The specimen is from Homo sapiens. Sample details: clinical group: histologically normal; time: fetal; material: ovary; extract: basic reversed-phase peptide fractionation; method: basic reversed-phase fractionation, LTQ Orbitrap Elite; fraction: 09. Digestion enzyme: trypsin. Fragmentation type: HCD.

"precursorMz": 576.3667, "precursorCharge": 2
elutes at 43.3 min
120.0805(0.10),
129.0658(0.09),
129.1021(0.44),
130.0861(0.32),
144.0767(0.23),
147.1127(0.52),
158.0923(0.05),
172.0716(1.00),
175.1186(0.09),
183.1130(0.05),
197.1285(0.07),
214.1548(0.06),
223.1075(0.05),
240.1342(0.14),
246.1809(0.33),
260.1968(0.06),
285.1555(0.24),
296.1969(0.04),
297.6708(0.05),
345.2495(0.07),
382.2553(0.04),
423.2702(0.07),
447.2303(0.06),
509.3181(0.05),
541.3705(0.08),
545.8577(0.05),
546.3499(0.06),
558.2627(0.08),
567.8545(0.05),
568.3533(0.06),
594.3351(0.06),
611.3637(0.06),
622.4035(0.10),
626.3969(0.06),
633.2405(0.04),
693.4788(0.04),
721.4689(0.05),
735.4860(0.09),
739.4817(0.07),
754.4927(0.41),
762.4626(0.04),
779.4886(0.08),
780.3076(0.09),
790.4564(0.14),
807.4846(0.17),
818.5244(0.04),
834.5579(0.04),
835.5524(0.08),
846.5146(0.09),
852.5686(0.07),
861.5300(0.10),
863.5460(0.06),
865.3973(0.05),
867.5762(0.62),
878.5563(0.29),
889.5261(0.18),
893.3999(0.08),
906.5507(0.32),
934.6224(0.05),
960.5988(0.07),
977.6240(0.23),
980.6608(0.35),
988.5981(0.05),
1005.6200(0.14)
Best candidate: [+43.0058]-QIIGRPVVVK, probability 99%
Modifications: carbamylation on the N-terminus
Elemental formula: C52H94N16O13
Calculated monoisotopic mass: 1150.7186 Da
Precursor error: +0.2 ppm
Order not fixed by the main ion series: G4-R5, P6-V7
Matched peaks: y1 = 147.1127, y2 = 246.1809, y3 = 345.2495, y5 = 541.3705, y7 = 754.4927, y8 = 867.5762, y9 = 980.6608, b1 = 172.0716, b2 = 285.1555, b5 = 611.3637, b7 = 807.4846, b8 = 906.5507, b9 = 1005.6200, y1-18 = 129.1021, y1-17 = 130.0861, b5-17 = 594.3351, b5-17^2 = 297.6708, b7-17 = 790.4564, b8-17 = 889.5261, b9-17 = 988.5981, a1 = 144.0767, a7 = 779.4886, a8 = 878.5563, a9 = 977.6240, precursor-17^2 = 567.8545, int. PV = 197.1285, int. PVV = 296.1969, precursor-17^2 iso1 = 568.3533